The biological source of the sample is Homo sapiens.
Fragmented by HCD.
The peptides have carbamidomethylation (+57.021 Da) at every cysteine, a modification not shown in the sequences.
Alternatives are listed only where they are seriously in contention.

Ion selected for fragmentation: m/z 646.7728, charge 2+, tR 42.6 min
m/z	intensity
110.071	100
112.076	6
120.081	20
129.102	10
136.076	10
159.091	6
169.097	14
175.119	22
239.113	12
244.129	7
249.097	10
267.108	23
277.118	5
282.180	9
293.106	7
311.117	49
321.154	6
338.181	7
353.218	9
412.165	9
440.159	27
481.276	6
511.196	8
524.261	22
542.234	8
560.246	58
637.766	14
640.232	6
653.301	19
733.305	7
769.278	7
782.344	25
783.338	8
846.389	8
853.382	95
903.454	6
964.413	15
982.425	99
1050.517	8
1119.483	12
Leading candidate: (ac)-MHEAEEWYR
P(correct): 99%
Explained intensity: 84% | Bonds covered: 8 of 8 | Source protein: Glial fibrillary acidic protein (GFAP, P14136) | Location: 250-258 | Protein's organism: Homo sapiens | Precursor neutral mass: 1291.531 Da
What each peak is: 175.119: y1; 338.181: y2; 524.261: y3; 653.301: y4; 782.344: y5; 853.382: y6; 982.425: y7; 1119.483: y8; 560.246: y8^2; 311.117: b2; 440.159: b3; 511.196: b4; 640.232: b5; 769.278: b6; 321.154: y2-NH3; 964.413: y7-H2O; 293.106: b2-H2O; 412.165: a3; 637.766: precursor-H2O^2; 239.113: int HE-CO; 249.097: int HE-H2O; 267.108: int HE; 110.071: imm H; 136.076: imm Y; 159.091: imm W